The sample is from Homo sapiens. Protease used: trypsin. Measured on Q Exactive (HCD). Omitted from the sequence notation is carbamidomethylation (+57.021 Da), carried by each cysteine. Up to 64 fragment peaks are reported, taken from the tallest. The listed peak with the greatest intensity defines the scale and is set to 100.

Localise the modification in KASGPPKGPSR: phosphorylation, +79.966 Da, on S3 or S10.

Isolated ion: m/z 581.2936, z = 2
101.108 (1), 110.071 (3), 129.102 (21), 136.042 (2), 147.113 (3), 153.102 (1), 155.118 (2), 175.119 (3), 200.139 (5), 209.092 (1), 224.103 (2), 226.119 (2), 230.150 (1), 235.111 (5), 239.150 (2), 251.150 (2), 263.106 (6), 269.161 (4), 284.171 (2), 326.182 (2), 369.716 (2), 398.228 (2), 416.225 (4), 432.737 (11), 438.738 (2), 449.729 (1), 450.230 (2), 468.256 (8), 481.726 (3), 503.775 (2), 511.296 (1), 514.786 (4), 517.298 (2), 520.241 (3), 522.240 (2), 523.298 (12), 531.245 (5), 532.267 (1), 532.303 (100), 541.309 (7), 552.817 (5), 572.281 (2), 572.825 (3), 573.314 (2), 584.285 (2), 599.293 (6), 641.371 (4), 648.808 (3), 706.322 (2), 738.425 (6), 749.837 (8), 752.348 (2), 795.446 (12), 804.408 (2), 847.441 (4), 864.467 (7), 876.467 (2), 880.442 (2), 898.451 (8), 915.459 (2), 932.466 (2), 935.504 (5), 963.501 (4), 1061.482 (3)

ion(s): y4+ at 416.225, y7+ at 738.425 and y8+ at 795.446 | fits: S3 | does not fit: S10. The peptide is KAS(+79.97)GPPKGPSR, with the modification on S3.

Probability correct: 99%
Peak labels:
m/z 101.11: a1+
m/z 175.12: y1+
m/z 200.14: b2+
m/z 269.16: b3-H3PO4+
m/z 326.18: b4-H3PO4+
m/z 369.72: y7++
m/z 398.23: y8++
m/z 416.23: y4+
m/z 432.74: y9-H3PO4++
m/z 468.26: y10-H3PO4++
m/z 481.73: y9++
m/z 532.30: prec-H3PO4++
m/z 641.37: y6+
m/z 738.43: y7+
m/z 795.45: y8+
m/z 864.47: y9-H3PO4+
m/z 935.50: y10-H3PO4+